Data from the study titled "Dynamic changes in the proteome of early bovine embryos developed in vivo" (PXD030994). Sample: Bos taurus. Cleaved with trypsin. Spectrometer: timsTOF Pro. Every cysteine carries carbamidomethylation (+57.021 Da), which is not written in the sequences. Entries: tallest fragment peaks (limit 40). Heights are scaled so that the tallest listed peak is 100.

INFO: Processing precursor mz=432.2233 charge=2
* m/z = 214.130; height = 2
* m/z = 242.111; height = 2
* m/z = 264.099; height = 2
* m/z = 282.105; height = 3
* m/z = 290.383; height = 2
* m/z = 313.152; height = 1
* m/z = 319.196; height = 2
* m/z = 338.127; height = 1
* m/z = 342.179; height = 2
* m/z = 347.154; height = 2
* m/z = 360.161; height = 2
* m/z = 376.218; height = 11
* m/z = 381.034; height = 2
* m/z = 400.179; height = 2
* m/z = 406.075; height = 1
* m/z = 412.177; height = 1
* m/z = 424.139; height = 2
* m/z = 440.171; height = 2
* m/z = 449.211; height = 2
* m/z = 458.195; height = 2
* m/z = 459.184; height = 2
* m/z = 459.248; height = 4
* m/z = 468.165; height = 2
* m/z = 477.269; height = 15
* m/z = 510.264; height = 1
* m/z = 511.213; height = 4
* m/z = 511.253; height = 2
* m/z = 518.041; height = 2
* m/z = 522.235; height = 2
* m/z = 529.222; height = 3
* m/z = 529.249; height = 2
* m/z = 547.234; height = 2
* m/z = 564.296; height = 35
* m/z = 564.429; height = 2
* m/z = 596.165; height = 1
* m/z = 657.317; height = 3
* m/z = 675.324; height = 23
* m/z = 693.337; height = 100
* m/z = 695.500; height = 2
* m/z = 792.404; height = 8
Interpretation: AVESTGTAK
Est. probability: 99%
Formula: C35H62N10O15
Calculated mass: 862.4396 Da
Error: -8.8 ppm
Backbone bonds with an ion: 6 of 8
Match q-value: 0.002
Source protein: Major vault protein (MVP, Q3SYU9)
Protein positions: 715-723
Taxon: Bos taurus
Peptide ends: one end was not made by the enzyme
Order not shown by the fragments: T7-K9
Interpreted peaks:
693.337 y7
564.296 y6
675.324 y7-H2O
477.269 y5
376.218 y4
792.404 y8
347.154 internal STGT
319.196 y3